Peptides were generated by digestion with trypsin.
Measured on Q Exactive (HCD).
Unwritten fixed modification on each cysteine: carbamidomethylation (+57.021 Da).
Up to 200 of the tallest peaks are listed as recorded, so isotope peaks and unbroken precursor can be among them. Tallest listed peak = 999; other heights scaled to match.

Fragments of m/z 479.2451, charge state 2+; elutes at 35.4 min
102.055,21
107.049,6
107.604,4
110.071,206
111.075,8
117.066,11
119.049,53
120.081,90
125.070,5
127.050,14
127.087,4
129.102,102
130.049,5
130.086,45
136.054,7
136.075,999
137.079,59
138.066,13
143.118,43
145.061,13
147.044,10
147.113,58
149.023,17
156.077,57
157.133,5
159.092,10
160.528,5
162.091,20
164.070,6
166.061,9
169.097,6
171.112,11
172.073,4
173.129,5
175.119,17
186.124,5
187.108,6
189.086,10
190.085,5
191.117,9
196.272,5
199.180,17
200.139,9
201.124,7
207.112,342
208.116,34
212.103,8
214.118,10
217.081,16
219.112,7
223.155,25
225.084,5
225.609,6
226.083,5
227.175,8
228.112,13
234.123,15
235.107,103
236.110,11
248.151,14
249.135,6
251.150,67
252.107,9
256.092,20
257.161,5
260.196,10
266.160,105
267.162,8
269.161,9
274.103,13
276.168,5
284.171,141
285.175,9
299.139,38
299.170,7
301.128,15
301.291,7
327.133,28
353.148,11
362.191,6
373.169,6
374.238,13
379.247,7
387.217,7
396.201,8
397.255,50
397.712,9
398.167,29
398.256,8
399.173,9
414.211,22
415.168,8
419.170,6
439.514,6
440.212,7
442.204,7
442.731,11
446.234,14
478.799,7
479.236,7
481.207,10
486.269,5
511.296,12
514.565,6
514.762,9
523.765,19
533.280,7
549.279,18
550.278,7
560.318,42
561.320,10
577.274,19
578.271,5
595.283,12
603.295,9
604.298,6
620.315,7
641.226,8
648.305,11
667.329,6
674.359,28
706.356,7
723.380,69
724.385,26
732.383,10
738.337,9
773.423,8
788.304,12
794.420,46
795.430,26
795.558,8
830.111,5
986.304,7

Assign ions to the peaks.
y1 +K at 147.113 | y2 +H at 284.171 | y3 +L at 397.255 | y4 +Y at 560.318 | y5 +Y at 723.380 | y5^2 at 362.191 | y6 +A at 794.420 | y6^2 at 397.712 | b2 +YA at 235.107 | b3 +Y at 398.167 | y1-H2O at 129.102 | y1-NH3 at 130.086 | y2-H2O at 266.160 | y3-H2O at 379.247 | y5-NH3 at 706.356 | a2 at 207.112 | int(LH-CO) at 223.155 | int(LH) at 251.150 | int(YY-CO) at 299.139 | int(YY) at 327.133 | int(YLH) at 414.211 | int(YYLH) at 577.274 | immonium H at 110.071 | immonium Y at 136.075 | immonium H M+1 at 111.075 | immonium Y M+1 at 137.079 | a2 M+1 at 208.116 | b2 M+1 at 236.110 | y2-H2O M+1 at 267.162 | y2 M+1 at 285.175 | y3 M+1 at 398.256 | b3 M+1 at 399.173 | y4 M+1 at 561.320 | y5 M+1 at 724.385 | y6 M+1 at 795.430

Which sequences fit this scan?
YAYYLHK
Chance of being right: 0.99

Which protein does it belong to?
Dipeptidyl peptidase 3 (DASC09_004660, A0AAV5QEH5, Saccharomycopsis crataegensis), residues 48 to 54.

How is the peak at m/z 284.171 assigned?
The annotation at m/z 284.171 is y2, which stands for the last 2 residues (HK), charge 1+.